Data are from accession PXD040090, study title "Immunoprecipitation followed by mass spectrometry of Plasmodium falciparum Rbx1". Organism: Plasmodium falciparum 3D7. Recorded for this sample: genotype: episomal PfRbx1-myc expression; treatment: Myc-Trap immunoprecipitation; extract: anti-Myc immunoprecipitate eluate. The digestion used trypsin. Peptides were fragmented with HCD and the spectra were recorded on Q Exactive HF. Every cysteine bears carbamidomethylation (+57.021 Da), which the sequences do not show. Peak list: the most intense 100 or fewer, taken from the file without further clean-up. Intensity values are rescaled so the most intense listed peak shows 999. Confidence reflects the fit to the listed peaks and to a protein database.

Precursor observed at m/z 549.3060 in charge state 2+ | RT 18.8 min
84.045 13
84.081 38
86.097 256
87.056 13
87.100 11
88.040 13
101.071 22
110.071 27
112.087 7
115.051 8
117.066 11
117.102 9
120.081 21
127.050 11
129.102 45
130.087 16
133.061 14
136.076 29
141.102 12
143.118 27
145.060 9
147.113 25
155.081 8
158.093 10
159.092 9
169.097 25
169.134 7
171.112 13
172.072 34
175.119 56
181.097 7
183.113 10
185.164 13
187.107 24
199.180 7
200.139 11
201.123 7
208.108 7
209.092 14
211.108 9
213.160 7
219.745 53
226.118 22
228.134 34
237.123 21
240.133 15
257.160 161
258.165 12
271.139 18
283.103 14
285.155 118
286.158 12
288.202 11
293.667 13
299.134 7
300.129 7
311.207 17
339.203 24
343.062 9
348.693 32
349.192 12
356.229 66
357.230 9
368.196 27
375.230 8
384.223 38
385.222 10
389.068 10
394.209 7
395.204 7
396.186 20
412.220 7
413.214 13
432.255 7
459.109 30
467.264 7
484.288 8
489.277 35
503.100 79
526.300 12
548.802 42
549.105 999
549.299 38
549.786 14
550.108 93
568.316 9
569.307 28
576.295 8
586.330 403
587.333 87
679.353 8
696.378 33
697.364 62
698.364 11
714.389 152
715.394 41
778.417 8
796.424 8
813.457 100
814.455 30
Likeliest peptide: GGGLVQPGGSLR
Reliability: 99%
Monoisotopic mass: 1096.5989 Da | Precursor error: -1.3 ppm | Explained intensity: 52% | Cleavages seen: 10 of 11 | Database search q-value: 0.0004 | Neutral mass: 1096.597 Da | Specificity: one end was not made by the enzyme | Order not shown by the fragments: none
Peak assignments: 84.045 (immonium Q-NH3), 86.097 (immonium L/I), 87.056 (a2), 87.100 (immonium L/I M+1), 101.071 (immonium Q), 112.087 (immonium R-NH3), 115.051 (b2), 117.066 (GS-CO internal), 127.050 (GS-H2O internal), 143.118 (GL-CO internal), 145.060 (GS internal), 155.081 (PG internal), 158.093 (y1-NH3), 171.112 (GL internal), 172.072 (b3), 175.119 (y1), 183.113 (SL-H2O internal), 185.164 (LV-CO internal), 200.139 (VQ-CO internal), 201.123 (SL internal), 213.160 (LV internal), 226.118 (QP internal), 228.134 (VQ internal), 257.160 (a4), 258.165 (a4 M+1), 285.155 (b4), 286.158 (b4 M+1), 288.202 (y2), 293.667 (y6++), 299.134 (PGGS internal), 348.693 (y7-H2O++), 349.192 (y7-H2O++ M+1), 356.229 (a5), 357.230 (a5 M+1), 375.230 (y3), 384.223 (b5), 412.220 (PGGSL internal), 432.255 (y4), 489.277 (y5), 568.316 (y6-H2O), 569.307 (y6-NH3), 586.330 (y6), 587.333 (y6 M+1), 696.378 (y7-H2O), 697.364 (y7-NH3), 698.364 (y7-NH3 M+1), 714.389 (y7), 715.394 (y7 M+1), 796.424 (y8-NH3), 813.457 (y8), 814.455 (y8 M+1)